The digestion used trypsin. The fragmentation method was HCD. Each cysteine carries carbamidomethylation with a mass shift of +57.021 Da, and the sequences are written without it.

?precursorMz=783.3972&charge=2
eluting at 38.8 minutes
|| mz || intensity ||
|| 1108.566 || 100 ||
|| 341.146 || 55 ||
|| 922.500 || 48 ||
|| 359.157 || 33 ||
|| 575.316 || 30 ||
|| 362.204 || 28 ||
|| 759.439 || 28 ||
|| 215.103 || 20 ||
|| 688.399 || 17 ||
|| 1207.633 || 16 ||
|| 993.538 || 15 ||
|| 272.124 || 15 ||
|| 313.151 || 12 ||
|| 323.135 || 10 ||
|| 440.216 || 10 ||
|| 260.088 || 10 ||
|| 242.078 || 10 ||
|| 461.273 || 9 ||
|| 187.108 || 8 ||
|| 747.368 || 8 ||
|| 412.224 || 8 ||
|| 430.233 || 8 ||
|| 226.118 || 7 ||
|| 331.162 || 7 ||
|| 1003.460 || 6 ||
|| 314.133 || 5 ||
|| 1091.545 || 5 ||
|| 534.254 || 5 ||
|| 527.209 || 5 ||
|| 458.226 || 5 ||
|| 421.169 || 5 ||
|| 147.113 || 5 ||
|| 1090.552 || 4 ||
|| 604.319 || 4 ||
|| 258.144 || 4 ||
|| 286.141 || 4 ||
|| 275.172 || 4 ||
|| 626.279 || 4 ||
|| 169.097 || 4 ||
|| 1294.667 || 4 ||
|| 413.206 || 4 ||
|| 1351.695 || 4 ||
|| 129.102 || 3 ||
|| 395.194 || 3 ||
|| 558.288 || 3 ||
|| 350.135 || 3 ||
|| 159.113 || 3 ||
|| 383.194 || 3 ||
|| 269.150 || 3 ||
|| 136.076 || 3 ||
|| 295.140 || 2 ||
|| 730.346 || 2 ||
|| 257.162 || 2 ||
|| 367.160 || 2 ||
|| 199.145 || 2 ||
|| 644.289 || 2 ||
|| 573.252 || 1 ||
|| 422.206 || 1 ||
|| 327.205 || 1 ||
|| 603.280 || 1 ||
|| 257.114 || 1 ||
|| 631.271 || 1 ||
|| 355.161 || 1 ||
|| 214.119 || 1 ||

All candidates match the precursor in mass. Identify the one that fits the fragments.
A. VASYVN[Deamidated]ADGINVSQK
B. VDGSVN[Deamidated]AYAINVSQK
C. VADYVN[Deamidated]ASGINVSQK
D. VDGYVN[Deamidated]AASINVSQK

B

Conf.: confident
Fragment annotation: y1 at 147.113, y2 at 275.172, y3 at 362.204, y4 at 461.273, y5 at 575.316, y6 at 688.399, y7 at 759.439, y8 at 922.500, y9 at 993.538, y10 at 1108.566, y11 at 1207.633, y11 2+ at 604.319, y12 at 1294.667, y13 at 1351.695, b2 at 215.103, b3 at 272.124, b4 at 359.157, b5 at 458.226, b6 at 573.252, b7 at 644.289, y1-H2O at 129.102, y2-H2O at 257.162, y2-NH3 at 258.144, y5-NH3 at 558.288, y10-H2O at 1090.552, y10-NH3 at 1091.545, b4-H2O at 341.146, b5-H2O at 440.216, b7-H2O at 626.279, a2 at 187.108, a4 at 331.162, a5 at 430.233, internal NV at 214.119, internal DGS-H2O at 242.078, internal DGS at 260.088, internal VN[Deamidated]A at 286.141, internal INV at 327.205, internal N[Deamidated]AY at 350.135, internal N[Deamidated]AYA at 421.169, immonium Y at 136.076